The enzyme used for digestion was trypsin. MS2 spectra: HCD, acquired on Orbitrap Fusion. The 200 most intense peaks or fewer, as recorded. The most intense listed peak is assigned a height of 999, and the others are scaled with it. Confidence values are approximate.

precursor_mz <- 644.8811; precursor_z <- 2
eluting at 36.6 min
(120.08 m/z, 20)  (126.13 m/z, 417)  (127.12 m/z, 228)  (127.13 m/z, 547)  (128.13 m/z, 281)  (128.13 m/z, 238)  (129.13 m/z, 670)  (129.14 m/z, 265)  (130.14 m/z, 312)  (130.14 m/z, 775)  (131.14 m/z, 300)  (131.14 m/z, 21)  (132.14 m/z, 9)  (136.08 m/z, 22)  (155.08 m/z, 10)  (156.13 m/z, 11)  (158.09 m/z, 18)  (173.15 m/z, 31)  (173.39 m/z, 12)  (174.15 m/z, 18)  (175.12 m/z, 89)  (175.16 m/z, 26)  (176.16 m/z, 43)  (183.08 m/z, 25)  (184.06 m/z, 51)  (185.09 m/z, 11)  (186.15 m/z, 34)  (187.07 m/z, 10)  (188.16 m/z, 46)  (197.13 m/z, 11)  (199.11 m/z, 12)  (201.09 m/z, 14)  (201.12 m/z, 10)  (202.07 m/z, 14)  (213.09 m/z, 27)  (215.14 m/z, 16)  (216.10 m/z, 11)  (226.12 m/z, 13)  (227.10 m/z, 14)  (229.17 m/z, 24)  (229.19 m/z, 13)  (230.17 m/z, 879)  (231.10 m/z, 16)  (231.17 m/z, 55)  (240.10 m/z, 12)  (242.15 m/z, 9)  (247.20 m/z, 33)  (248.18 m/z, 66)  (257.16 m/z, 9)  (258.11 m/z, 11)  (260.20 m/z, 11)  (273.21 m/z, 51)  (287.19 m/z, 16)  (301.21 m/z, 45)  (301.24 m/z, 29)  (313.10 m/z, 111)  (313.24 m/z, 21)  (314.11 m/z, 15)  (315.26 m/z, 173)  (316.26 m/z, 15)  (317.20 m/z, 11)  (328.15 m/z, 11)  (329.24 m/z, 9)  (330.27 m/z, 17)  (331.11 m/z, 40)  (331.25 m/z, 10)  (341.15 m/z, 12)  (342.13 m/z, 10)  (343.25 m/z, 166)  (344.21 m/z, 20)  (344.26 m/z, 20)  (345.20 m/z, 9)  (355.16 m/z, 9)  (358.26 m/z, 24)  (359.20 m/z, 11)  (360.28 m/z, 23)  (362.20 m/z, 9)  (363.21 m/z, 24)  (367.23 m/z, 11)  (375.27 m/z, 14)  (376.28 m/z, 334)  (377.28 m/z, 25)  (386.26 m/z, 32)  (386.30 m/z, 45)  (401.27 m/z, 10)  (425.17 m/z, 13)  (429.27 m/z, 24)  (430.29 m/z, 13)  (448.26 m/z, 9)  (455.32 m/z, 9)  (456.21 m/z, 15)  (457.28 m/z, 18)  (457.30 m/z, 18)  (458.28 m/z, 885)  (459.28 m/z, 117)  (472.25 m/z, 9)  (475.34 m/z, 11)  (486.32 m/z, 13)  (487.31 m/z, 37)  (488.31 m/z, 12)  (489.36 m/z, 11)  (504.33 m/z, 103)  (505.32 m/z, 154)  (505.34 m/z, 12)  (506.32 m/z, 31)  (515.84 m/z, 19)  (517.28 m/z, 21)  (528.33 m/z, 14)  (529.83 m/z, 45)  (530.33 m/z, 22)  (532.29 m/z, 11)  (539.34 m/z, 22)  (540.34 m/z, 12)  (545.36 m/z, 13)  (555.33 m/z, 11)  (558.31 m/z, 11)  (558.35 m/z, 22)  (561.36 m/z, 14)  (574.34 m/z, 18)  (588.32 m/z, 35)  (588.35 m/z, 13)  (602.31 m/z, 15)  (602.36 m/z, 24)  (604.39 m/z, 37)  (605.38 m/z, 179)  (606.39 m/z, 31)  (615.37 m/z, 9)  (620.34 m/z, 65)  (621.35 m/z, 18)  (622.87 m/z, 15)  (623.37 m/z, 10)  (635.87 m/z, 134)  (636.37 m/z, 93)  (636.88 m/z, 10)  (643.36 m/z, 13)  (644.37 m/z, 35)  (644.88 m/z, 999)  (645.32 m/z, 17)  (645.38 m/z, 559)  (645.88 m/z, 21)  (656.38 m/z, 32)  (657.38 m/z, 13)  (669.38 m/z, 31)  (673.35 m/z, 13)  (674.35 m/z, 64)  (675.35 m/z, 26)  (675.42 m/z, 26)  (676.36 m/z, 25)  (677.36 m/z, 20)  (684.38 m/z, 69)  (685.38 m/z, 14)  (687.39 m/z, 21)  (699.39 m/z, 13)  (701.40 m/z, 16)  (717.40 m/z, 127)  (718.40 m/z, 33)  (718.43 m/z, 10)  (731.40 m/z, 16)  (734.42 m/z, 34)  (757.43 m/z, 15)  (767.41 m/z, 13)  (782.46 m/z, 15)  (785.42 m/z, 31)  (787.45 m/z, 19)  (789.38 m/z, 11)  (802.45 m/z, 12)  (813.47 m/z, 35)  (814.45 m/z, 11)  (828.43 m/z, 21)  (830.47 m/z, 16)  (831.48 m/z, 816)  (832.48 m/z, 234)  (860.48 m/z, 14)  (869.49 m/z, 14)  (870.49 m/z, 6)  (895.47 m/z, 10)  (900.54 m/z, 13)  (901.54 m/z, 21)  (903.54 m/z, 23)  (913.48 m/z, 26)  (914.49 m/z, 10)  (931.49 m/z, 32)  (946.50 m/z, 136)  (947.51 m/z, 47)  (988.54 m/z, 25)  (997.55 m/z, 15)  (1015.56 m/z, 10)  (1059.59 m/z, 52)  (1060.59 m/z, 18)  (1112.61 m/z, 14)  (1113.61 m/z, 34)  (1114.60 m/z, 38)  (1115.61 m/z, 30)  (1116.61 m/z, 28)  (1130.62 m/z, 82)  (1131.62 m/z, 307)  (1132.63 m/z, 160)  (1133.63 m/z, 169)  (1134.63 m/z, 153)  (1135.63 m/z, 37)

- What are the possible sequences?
  * (tmt)-IDPETQK(tmt) (confident, 99%)

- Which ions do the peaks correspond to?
  644.88 precursor^2; 458.28 b2; 230.17 whole tag; 831.48 y5; 130.14 reporter ion; 129.13 reporter ion; 645.38 precursor^2 13C; 127.13 reporter ion; 126.13 reporter ion; 376.28 y1; 130.14 reporter ion; 131.14 reporter ion; 128.13 reporter ion; 129.14 reporter ion; 128.13 reporter ion; 832.48 y5 13C; 127.12 reporter ion; 605.38 y3; 315.26 a1; 343.25 b1; 946.50 y6; 635.87 precursor-H2O^2; 717.40 y4-NH3; 459.28 b2 13C; 504.33 y2; 636.37 precursor-H2O^2 13C; 684.38 b4; 231.17 whole tag 13C; 947.51 y6 13C; 487.31 y2-NH3; 813.47 y5-H2O; 734.42 y4; 718.40 y4-NH3 13C; 656.38 a4; 606.39 y3 13C; 785.42 b5; 213.09 DP internal; 913.48 b6; 377.28 y1 13C; 358.26 y1-H2O; 131.14 reporter ion; 645.88 precursor^2 13C2; 344.26 b1 13C; 231.10 ET internal; 757.43 a5; 456.21 PETQ internal; 316.26 a1 13C; 685.38 b4 13C; 227.10 PE internal; 767.41 b5-H2O; 588.35 y3-NH3; 486.32 y2-H2O; 657.38 a4 13C; 430.29 a2; 488.31 y2-NH3 13C; 199.11 PE-CO internal; 505.34 y2 13C; 814.45 y5-NH3; 555.33 b3; 359.20 y4-NH3^2; 328.15 PET internal; 185.09 DP-CO internal; 914.49 b6 13C; 895.47 b6-H2O; 342.13 DPE internal; 132.14 reporter ion 13C